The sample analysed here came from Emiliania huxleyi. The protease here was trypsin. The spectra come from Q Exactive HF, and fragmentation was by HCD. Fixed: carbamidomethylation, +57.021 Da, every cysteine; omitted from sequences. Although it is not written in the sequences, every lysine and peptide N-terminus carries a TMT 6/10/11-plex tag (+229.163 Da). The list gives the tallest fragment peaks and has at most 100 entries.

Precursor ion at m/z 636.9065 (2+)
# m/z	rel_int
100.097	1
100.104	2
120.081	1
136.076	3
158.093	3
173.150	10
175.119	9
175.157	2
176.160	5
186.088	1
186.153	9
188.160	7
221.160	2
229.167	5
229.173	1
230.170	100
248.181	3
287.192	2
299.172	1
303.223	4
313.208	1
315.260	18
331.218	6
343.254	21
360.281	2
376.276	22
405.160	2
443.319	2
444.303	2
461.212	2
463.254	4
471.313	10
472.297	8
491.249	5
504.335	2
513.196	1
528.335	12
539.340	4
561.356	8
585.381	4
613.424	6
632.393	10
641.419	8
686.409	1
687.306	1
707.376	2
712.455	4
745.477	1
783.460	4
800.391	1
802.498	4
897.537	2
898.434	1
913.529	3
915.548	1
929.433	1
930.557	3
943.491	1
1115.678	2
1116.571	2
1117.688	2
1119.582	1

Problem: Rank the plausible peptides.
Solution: LQGIAGQK 99%

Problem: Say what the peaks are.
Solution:
m/z 230.170: whole tag
m/z 299.172: QGI internal
m/z 315.260: a1
m/z 343.254: b1
m/z 376.276: y1
m/z 443.319: a2
m/z 471.313: b2
m/z 504.335: y2
m/z 528.335: b3
m/z 561.356: y3
m/z 613.424: a4
m/z 632.393: y4
m/z 641.419: b4
m/z 712.455: b5
m/z 745.477: y5
m/z 802.498: y6
m/z 897.537: b7
m/z 913.529: y7-NH3
m/z 930.557: y7

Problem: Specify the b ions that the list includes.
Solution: b1, b2, b3, b4, b5 and b7.

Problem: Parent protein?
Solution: peptidylprolyl isomerase (FKB-4, R1B618), residues 191 to 198.

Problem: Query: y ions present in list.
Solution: y1, y2, y3, y4, y5, y6 and y7.

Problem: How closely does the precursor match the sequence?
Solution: The m/z should be 636.9056 in theory, so the error is +1.4 ppm.